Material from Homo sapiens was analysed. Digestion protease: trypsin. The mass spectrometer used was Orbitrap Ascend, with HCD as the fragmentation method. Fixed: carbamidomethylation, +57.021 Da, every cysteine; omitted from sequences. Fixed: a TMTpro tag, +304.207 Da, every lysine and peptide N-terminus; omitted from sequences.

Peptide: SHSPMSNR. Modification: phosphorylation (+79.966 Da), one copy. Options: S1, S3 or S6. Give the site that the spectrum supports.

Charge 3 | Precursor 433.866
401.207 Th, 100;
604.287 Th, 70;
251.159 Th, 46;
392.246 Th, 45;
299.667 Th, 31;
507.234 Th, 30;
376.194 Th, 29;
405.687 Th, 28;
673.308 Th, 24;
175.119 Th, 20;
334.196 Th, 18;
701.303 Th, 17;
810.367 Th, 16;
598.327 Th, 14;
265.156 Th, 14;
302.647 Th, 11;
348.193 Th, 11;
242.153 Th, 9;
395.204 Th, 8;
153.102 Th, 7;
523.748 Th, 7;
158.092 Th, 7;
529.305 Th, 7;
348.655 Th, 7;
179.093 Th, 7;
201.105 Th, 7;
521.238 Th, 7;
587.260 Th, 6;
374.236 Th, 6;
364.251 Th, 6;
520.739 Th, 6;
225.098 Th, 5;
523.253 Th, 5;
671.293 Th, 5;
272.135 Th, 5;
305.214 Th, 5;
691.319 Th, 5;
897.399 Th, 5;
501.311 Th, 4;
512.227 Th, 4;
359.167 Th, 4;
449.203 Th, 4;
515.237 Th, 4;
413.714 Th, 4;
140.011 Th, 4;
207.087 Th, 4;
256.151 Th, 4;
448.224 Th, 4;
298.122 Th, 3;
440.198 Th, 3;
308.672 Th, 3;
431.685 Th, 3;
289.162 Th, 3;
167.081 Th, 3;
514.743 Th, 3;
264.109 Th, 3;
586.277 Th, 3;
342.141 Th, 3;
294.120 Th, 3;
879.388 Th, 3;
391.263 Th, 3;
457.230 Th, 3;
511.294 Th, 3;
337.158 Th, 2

S3 is the modified position, so the peptide reads SHS[+79.9663]PMSNR. S3, not S1, is consistent with b2 2+ at 265.156, b1 at 392.246 and b2 at 529.305. A modification at S3 accounts for y3 at 376.194, y4 at 507.234 and y5 at 604.287, whereas one at S6 does not.

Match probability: 99%
Peak labels: 175.119 y1 | 289.162 y2 | 376.194 y3 | 507.234 y4 | 604.287 y5 | 302.647 y5 2+ | 392.246 b1 | 529.305 b2 | 265.156 b2 2+ | 348.655 b3 2+ | 158.092 y1-NH3 | 272.135 y2-NH3 | 359.167 y3-NH3 | 586.277 y5-H2O | 587.260 y5-NH3 | 673.308 y6-H3PO4 | 337.158 y6-H3PO4 2+ | 810.367 y7-H3PO4 | 405.687 y7-H3PO4 2+ | 511.294 b2-H2O | 256.151 b2-H2O 2+ | 598.327 b3-H3PO4 | 299.667 b3-H3PO4 2+ | 348.193 b4-H3PO4 2+ | 413.714 b5-H3PO4 2+ | 457.230 b6-H3PO4 2+ | 364.251 a1 | 501.311 a2 | 401.207 prec-H3PO4 3+ | 305.214 tag ion